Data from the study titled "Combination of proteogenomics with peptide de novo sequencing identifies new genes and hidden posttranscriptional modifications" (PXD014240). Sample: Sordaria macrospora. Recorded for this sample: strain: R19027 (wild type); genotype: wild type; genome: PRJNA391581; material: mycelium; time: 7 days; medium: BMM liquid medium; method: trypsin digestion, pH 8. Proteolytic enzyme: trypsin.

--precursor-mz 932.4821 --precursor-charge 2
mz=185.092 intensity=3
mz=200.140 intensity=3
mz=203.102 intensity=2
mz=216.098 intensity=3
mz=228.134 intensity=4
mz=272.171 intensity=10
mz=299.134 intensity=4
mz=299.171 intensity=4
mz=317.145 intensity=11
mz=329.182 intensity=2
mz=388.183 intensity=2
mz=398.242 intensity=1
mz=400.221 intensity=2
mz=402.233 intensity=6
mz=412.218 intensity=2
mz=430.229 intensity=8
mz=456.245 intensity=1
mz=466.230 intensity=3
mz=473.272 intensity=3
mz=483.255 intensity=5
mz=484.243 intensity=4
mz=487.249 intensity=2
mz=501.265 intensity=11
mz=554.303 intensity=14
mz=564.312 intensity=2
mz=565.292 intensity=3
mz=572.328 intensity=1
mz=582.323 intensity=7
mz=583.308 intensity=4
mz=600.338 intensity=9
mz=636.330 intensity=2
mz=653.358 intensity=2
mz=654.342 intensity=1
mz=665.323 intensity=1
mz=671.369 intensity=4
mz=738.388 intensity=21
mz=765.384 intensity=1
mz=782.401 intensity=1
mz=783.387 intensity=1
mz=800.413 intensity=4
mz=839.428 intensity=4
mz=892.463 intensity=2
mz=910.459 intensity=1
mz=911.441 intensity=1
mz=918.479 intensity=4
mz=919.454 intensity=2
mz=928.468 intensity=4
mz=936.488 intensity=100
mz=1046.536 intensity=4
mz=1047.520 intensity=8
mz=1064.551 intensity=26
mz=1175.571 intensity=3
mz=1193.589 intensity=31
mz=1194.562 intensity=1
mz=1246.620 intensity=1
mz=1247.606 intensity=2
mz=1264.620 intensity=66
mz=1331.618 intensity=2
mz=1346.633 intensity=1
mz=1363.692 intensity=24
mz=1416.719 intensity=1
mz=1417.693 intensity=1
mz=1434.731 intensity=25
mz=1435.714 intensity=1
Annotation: b2-H2O (185.092); int(NI-CO) (200.140); b2 (203.102); int(TN) (216.098); int(NI) (228.134); y2 (272.171); b3-H2O (299.134); int(NIA) (299.171); b3 (317.145); int(TNI) (329.182); int(NIAV) (398.242); int(TNIA) (400.221); a4 (402.233); b4-H2O (412.218); b4 (430.229); a5 (473.272); b5-H2O (483.255); b5-NH3 (484.243); b5 (501.265); y5 (554.303); b6-H2O (582.323); b6-NH3 (583.308); b6 (600.338); b7-H2O (653.358); b7-NH3 (654.342); b7 (671.369); y7 (738.388); b8-H2O (782.401); b8-NH3 (783.387); b8 (800.413); y8 (839.428); b9-H2O (910.459); b9-NH3 (911.441); y9-H2O (918.479); y9-NH3 (919.454); b9 (928.468); y9 (936.488); y10-H2O (1046.536); y10-NH3 (1047.520); y10 (1064.551); y11-H2O (1175.571); y11 (1193.589); y12-H2O (1246.620); y12-NH3 (1247.606); y12 (1264.620); y13 (1363.692); y14-H2O (1416.719); y14-NH3 (1417.693); y14 (1434.731)
Candidate: TTNIAVAEQPTPSPGQPR (confident)
Modifications: none
Matched intensity: 94%
Protein match: Beige protein homolog 1 (SMACR_01350, A0A8S8ZYA7)
Protein positions: 1266-1283
Species: Sordaria macrospora